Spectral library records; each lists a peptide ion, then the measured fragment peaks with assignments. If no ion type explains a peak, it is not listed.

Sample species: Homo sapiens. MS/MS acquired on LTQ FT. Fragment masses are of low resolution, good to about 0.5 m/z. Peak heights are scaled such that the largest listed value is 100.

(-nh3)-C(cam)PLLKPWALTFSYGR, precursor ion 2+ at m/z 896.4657
pk 354.10 5 b3
pk 629.40 3 y5
pk 663.39 4 y11++
pk 730.48 4 y6
pk 843.57 4 y7
pk 878.66 6 b7
pk 879.82 1 b7 isotope
pk 887.61 6 precursor-H2O++
pk 1100.56 4 y9
pk 1197.61 100 y10
pk 1198.63 32 y10 isotope
pk 1325.59 8 y11
pk 1326.54 2 y11 isotope
Estimated probability: 99%

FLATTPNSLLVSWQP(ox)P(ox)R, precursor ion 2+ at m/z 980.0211
pk 516.21 6 b5-H2O
pk 698.45 4 y5-NH3
pk 713.30 6 y12++
pk 715.48 10 y5
pk 764.18 10 y13++
pk 802.48 47 y6
pk 803.52 21 y6 isotope
pk 849.86 16 y15++
pk 901.52 18 y7
pk 902.43 8 y7 isotope
pk 927.58 4 b9-H2O
pk 945.51 4 b9
pk 971.10 29 precursor-H2O++
pk 1014.46 15 y8
pk 1040.58 5 b10-H2O
pk 1127.68 4 y9
pk 1139.56 14 b11-H2O
pk 1140.48 5 b11-H2O isotope
pk 1157.49 9 b11
pk 1244.79 4 b12
pk 1408.77 5 y12-NH3
pk 1425.75 100 y12
pk 1426.80 59 y12 isotope
pk 1526.81 24 y13
Estimated probability: 98%

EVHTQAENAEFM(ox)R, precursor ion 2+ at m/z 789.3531
pk 469.23 4 y3
pk 666.52 10 y11-H2O++ or b6
pk 669.37 2 y5
pk 675.36 13 y11++
pk 724.91 3 y12++
pk 777.35 3 b7-H2O
pk 780.48 100 precursor-H2O++
pk 912.43 4 y7
pk 980.61 3 b9
pk 983.39 5 y8
pk 984.38 2 y8 isotope
pk 1109.51 3 b10
pk 1111.52 3 y9
pk 1212.49 6 y10
pk 1213.62 2 y10 isotope
Estimated probability: 99%

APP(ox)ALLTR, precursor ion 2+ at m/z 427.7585
pk 174.99 7 y1
pk 276.13 5 y2
pk 282.07 6 b3
pk 392.32 23 y7++
pk 418.67 100 precursor-H2O++
pk 466.15 4 b5
pk 555.31 4 y5-H2O
pk 573.48 12 y5
pk 686.29 18 y6
pk 687.38 3 y6 isotope
pk 783.55 9 y7
Estimated probability: 98%

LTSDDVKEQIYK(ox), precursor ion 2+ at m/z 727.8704
pk 326.14 8 y2
pk 519.78 7 y8++
pk 532.19 7 b5
pk 567.17 5 y4
pk 613.22 11 b6-H2O
pk 621.03 36 y10++
pk 631.27 7 b6
pk 671.51 19 y11++
pk 678.43 6 y5-H2O
pk 696.37 18 y5
pk 697.38 8 y5 isotope
pk 719.11 100 precursor-H2O++
pk 806.41 4 y6-H2O
pk 824.59 11 y6
pk 888.52 5 b8
pk 923.52 12 y7
pk 924.61 4 y7 isotope
pk 1016.51 7 b9
pk 1017.58 4 b9 isotope
pk 1038.56 7 y8
pk 1129.51 11 b10
pk 1130.54 8 b10 isotope
pk 1240.65 9 y10
Estimated probability: 99%